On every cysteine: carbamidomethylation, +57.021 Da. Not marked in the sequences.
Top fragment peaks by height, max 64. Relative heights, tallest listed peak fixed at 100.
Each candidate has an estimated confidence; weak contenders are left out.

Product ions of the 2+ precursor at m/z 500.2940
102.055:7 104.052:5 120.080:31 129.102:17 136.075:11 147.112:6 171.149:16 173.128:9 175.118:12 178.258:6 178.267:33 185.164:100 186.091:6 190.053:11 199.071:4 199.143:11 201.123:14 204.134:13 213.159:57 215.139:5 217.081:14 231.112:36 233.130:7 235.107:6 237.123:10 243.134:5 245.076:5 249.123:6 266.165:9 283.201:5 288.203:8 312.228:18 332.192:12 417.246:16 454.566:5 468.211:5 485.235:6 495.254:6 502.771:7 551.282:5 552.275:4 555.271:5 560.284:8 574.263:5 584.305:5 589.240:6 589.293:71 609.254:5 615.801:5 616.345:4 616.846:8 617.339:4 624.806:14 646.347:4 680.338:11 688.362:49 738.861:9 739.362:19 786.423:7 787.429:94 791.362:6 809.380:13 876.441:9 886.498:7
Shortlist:
  LVVVGDGGVGK (99%)
Modified residues: none; Monoisotopic mass: 998.5760 Da; Precursor error: -2.6 ppm; Source protein: Muscle RAS onco homolog (MRAS, A0A096N315); Stretches of unproven order: G5-D6, G7-V9
Peaks accounted for:
102.055 7 n/a
104.052 5 n/a
120.080 31 n/a
129.102 17 y1-H2O
136.075 11 n/a
147.112 6 y1
171.149 16 int. VV-CO
173.128 9 n/a
175.118 12 n/a
178.258 6 n/a
178.267 33 n/a
185.164 100 a2
186.091 6 n/a
190.053 11 n/a
199.071 4 n/a
199.143 11 int. VV
201.123 14 n/a
204.134 13 y2
213.159 57 b2
215.139 5 n/a
217.081 14 n/a
231.112 36 n/a
233.130 7 n/a
235.107 6 n/a
237.123 10 n/a
243.134 5 n/a
245.076 5 n/a
249.123 6 n/a
266.165 9 n/a
283.201 5 n/a
288.203 8 n/a
312.228 18 b3
332.192 12 n/a
417.246 16 y5
454.566 5 n/a
468.211 5 n/a
485.235 6 n/a
495.254 6 n/a
502.771 7 n/a
551.282 5 n/a
552.275 4 n/a
555.271 5 n/a
560.284 8 n/a
574.263 5 n/a
584.305 5 n/a
589.240 6 n/a
589.293 71 y7
609.254 5 n/a
615.801 5 n/a
616.345 4 n/a
616.846 8 n/a
617.339 4 n/a
624.806 14 n/a
646.347 4 n/a
680.338 11 n/a
688.362 49 y8
738.861 9 n/a
739.362 19 n/a
786.423 7 n/a
787.429 94 y9
791.362 6 n/a
809.380 13 n/a
876.441 9 n/a
886.498 7 y10

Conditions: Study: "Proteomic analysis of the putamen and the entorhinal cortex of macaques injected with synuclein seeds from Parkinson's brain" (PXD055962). Conditions of this sample: organism: Papio (baboon). Peptides were generated by digestion with trypsin. Mass spectrometer: Orbitrap Fusion Lumos. Fragmentation method: HCD.